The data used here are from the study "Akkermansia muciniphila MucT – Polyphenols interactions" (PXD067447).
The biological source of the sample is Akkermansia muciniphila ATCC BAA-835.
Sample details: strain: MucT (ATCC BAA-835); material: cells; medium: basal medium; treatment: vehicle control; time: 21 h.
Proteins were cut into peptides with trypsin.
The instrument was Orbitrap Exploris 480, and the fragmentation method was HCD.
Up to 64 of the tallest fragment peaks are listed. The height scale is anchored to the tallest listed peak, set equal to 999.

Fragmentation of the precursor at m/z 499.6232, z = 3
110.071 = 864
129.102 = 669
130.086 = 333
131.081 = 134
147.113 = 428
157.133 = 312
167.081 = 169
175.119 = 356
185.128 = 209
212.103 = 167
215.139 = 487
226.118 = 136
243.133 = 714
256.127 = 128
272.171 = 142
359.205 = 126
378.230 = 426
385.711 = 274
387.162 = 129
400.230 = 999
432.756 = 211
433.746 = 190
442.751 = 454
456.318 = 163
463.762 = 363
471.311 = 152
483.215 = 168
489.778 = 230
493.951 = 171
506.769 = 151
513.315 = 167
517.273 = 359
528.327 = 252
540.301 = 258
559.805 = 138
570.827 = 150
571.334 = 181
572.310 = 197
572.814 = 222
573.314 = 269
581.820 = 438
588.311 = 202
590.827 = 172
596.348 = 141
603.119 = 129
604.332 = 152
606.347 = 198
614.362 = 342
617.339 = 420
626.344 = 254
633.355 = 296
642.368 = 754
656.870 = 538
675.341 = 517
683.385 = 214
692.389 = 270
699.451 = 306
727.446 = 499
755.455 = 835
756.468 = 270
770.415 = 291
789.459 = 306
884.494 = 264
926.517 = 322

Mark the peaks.
147.113: y1+, 633.355: y6+, 770.415: y7+, 385.711: y7++, 513.315: b5+, 614.362: b6+, 727.446: b7+, 432.756: b8++, 489.778: b9++, 540.301: b10++, 590.827: b11++, 626.344: b12++, 129.102: y1-H2O+, 130.086: y1-NH3+, 596.348: b6-H2O+, 581.820: b11-H2O++, 617.339: b12-H2O++, 699.451: a7+, 493.951: prec-NH3+++, 110.071: Imm-H

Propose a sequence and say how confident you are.
RLATATIHNTTAVK
P(correct): 0.99

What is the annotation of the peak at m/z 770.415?
Peak m/z 770.415 -> y7+: the last 7 residues (HNTTAVK), charge 1+.